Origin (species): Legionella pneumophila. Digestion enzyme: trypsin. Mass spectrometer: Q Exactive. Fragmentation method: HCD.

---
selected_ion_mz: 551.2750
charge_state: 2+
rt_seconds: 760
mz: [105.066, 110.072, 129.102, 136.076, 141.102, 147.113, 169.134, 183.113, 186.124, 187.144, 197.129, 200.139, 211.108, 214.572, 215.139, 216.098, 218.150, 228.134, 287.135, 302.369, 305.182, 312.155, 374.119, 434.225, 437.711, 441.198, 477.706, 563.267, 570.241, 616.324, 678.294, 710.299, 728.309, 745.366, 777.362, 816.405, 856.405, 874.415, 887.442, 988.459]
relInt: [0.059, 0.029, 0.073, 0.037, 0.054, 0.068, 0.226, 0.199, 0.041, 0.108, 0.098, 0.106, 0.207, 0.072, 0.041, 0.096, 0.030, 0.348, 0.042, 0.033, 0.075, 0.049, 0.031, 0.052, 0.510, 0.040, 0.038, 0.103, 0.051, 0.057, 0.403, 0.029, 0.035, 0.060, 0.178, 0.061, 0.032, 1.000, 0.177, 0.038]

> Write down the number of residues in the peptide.
10 residues long.

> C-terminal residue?
Lysine (K)

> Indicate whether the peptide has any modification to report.
Yes. Modification list: deamidation on Q7.

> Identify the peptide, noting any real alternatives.
INPVDEQ(deam)SAK 0.99

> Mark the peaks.
147.113 y1+
218.150 y2+
305.182 y3+
434.225 y4+
563.267 y5+
678.294 y6+
777.362 y7+
874.415 y8+
437.711 y8++
988.459 y9+
228.134 b2+
129.102 y1-H2O+
856.405 y8-H2O+
211.108 b2-NH3+
200.139 a2+
169.134 internal PV-CO
197.129 internal PV
312.155 internal PVD
374.119 internal DEQ(deam)
441.198 internal PVDE
570.241 internal PVDEQ(deam)

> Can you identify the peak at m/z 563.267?
m/z 563.267 is assigned as y5+, that is, the last 5 residues (EQSAK), charge 1+.

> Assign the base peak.
The peak at m/z 874.415 belongs to y8+, i.e. the last 8 residues (PVDEQSAK), charge 1+.